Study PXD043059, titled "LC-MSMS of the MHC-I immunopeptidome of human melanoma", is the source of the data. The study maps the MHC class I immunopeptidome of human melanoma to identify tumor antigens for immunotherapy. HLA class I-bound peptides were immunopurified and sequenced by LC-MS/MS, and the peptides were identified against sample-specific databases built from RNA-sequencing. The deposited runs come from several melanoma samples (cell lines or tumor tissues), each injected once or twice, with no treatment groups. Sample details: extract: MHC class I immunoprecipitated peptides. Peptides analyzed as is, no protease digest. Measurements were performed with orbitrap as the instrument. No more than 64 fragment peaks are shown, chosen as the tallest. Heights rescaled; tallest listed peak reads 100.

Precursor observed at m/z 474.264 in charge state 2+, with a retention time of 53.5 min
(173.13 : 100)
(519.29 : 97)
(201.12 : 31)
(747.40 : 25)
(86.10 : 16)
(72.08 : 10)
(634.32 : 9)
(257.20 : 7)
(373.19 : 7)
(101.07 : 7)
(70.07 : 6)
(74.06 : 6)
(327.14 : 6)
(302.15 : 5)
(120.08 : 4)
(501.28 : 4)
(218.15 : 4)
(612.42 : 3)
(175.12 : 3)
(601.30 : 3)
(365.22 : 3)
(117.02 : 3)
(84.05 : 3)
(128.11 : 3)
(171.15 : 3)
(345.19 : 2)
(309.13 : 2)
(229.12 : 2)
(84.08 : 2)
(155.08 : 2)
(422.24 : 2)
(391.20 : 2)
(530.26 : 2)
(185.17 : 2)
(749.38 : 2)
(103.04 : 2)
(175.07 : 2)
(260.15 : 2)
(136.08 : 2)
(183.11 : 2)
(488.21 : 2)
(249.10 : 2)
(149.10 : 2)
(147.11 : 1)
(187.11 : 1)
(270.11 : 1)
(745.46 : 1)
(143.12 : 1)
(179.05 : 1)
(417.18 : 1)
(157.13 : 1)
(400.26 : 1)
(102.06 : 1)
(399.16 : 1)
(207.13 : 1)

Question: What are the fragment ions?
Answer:
y1 +K	147.11
y2 +A	218.15
y4 +FG	422.24
y5 +P	519.29
y5^2	260.15
y6 +D	634.32
y7 +L	747.40
b2 +SL	201.12
b2-H2O	183.11
a2	173.13
int. LD	229.12
int. PFG	302.15
int. PFGA	373.19
int. DPFG	417.18
imm. P	70.07
imm. K-NH3	84.08
imm. L/I	86.10
imm. F	120.08

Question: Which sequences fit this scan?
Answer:
#1 SLLDPFGAK [0.98]

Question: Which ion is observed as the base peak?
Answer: The ion at m/z 173.13 is a2, corresponding to the first 2 residues (SL), charge 1+, minus CO.

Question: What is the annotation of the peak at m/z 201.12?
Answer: At m/z 201.12: b2, corresponding to the first 2 residues (SL), charge 1+.